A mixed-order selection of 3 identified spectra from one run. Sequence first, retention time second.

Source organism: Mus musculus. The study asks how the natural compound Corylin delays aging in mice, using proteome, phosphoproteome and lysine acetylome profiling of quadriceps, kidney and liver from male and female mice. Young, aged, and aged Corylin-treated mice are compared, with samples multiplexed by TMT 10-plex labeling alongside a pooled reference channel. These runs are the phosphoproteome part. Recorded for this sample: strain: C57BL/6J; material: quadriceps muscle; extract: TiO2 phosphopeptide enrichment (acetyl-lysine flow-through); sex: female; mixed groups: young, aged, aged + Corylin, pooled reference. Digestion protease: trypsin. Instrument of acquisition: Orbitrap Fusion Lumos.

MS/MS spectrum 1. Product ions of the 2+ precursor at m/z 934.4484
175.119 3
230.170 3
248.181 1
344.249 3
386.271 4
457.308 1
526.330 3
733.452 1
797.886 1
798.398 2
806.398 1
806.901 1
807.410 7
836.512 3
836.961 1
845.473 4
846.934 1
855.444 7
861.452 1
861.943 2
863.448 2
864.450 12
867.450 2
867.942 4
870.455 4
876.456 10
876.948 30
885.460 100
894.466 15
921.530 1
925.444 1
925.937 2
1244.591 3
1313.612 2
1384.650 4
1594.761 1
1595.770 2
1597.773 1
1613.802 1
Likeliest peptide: (tmt)-RAS(ph)C(mmts)SSSTGGSK(tmt)R [0.95]
Explained peaks: {"y1": 175.119, "whole tag": 230.170, "b1": 386.271, "b2": 457.308, "b3-H3PO4": 526.330, "y5": 733.452, "b12-H3PO4^2": 798.398, "precursor-H3PO4^2": 885.460, "y7": 921.530, "precursor-H2O^2": 925.444, "precursor-NH3^2": 925.937, "y10": 1244.591, "y11-H3PO4": 1313.612, "y12-H3PO4": 1384.650}
tR = 17.3 min

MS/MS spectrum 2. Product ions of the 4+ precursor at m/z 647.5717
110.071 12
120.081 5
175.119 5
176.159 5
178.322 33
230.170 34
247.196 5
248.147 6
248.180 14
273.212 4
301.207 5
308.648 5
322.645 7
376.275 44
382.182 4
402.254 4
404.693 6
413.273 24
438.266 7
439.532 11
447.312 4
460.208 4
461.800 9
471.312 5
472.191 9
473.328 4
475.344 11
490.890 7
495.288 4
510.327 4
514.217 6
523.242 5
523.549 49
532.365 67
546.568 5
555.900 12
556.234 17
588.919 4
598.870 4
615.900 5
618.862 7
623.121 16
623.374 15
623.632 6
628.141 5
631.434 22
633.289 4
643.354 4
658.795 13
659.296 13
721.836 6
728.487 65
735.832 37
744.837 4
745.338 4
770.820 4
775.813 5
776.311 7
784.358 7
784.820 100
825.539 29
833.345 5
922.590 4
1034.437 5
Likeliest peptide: (tmt)-AHGC(mmts)FQDGRS(ph)PGPPPPVGVK(tmt) [0.99]
Explained peaks: {"immonium H": 110.071, "immonium F": 120.081, "whole tag": 230.170, "b3^2": 248.147, "a1": 273.212, "b1": 301.207, "b4^2": 322.645, "y1": 376.275, "y6^2": 413.273, "b2": 438.266, "b6^2": 460.208, "y7^2": 461.800, "b10^3": 472.191, "y2": 475.344, "b3": 495.288, "y8^2": 510.327, "b12^3": 523.549, "y3": 532.365, "b13^3": 555.900, "b13^3 13C": 556.234, "y4": 631.434, "b10-H3PO4^2": 658.795, "b10-H3PO4^2 13C": 659.296, "y5": 728.487, "b12-H3PO4^2": 735.832, "b12-H2O^2": 775.813, "b12-NH3^2": 776.311, "b13-H3PO4^2": 784.358, "b12^2": 784.820, "y6": 825.539, "b13^2": 833.345, "y7": 922.590, "b7": 1034.437}
tR = 47.1 min

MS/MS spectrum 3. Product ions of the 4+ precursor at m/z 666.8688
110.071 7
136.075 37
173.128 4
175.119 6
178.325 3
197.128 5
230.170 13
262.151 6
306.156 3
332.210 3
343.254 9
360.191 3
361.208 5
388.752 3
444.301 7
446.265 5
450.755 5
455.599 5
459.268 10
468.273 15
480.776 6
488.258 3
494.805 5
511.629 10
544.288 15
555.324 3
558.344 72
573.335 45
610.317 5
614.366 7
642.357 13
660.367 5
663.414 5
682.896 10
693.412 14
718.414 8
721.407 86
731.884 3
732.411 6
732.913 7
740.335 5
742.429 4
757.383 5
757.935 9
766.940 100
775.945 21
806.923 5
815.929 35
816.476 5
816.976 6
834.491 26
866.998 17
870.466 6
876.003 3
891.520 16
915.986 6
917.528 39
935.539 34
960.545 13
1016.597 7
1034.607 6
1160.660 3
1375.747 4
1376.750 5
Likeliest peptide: (tmt)-ITNYLTVPAHK(tmt)LDS(ph)PTLSR [0.99]
Explained peaks: {"immonium H": 110.071, "immonium Y": 136.075, "y1": 175.119, "internal VP": 197.128, "whole tag": 230.170, "y2": 262.151, "internal PAH": 306.156, "b1": 343.254, "b2": 444.301, "y10^3": 488.258, "y12^3": 544.288, "y5-H2O": 555.324, "b3": 558.344, "y5": 573.335, "y9-H3PO4^2": 614.366, "y6-H3PO4": 642.357, "internal PAHK(tmt)": 663.414, "y10-H3PO4^2": 682.896, "a4": 693.412, "y11-H3PO4^2": 718.414, "b4": 721.407, "y10^2": 731.884, "y6": 740.335, "y7-H3PO4": 757.383, "y12-H3PO4^2": 766.940, "y12-H2O^2": 806.923, "y12^2": 815.929, "b5-H2O": 816.476, "b5": 834.491, "y14-H3PO4^2": 866.998, "y8-H3PO4": 870.466, "internal PAHK(tmt)LD": 891.520, "y14^2": 915.986, "b6-H2O": 917.528, "b6": 935.539, "b7-H2O": 1016.597, "b7": 1034.607}
tR = 65.0 min